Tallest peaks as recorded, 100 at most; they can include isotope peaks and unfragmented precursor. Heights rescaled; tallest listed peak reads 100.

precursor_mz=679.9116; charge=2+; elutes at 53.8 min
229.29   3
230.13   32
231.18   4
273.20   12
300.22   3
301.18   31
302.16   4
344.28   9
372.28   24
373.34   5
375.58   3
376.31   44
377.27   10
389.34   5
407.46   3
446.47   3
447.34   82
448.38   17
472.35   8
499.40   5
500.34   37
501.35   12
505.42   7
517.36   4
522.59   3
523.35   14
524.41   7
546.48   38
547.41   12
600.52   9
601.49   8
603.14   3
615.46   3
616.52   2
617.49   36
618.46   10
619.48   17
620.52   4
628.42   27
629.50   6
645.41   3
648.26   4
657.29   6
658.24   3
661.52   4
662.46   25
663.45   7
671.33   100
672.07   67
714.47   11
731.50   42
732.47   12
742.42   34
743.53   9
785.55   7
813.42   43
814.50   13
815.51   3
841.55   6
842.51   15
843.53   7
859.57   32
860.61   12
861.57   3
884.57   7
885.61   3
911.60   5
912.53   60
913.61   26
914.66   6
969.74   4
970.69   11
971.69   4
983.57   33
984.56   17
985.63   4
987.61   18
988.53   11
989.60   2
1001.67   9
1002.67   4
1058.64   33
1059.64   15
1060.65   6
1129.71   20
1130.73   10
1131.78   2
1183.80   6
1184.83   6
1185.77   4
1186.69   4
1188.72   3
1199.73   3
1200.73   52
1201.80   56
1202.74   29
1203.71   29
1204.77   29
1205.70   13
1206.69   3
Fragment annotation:
376.31 y1
447.34 y2
546.48 y3
617.49 y4
731.50 y5
859.57 y6
987.61 y7
1058.64 y8
301.18 b1
372.28 b2
500.34 b3
628.42 b4
742.42 b5
813.42 b6
912.53 b7
983.57 b8
841.55 y6-H2O
842.51 y6-NH3
273.20 a1
344.28 a2
472.35 a3
884.57 a7
714.47 y5-NH3 or a5
671.33 precursor-H2O++
373.34 b2 M+1
377.27 y1 M+1
448.38 y2 M+1
501.35 b3 M+1
547.41 y3 M+1
618.46 y4 M+1
629.50 b4 M+1
732.47 y5 M+1
743.53 b5 M+1
814.50 b6 M+1
843.53 y6-NH3 M+1
860.61 y6 M+1
913.61 b7 M+1
984.56 b8 M+1
988.53 y7 M+1
1059.64 y8 M+1
Putative IDs:
  (tmt)-AAQQNAVAK(tmt) [0.99]
Modified residues: a TMT 6/10/11-plex tag on the N-terminus and a TMT 6/10/11-plex tag on K9; Theoretical neutral mass: 1357.8083 Da; Precursor error: +0.2 ppm; Explained intensity: 62%; Bonds covered: 8 of 8; Observed mass: 1357.809 Da; Residues the ladder does not order: none

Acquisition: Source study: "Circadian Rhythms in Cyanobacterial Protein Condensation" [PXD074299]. The biological material was derived from Synechococcus elongatus PCC 7942 = FACHB-805. The sample: strain: PCC 7942; time: dusk; extract: insoluble pellet fraction. The enzyme used for digestion was trypsin. Instrument = Orbitrap Fusion Lumos; fragmentation = CID. The fragment scans are low resolution (about ±0.5 m/z).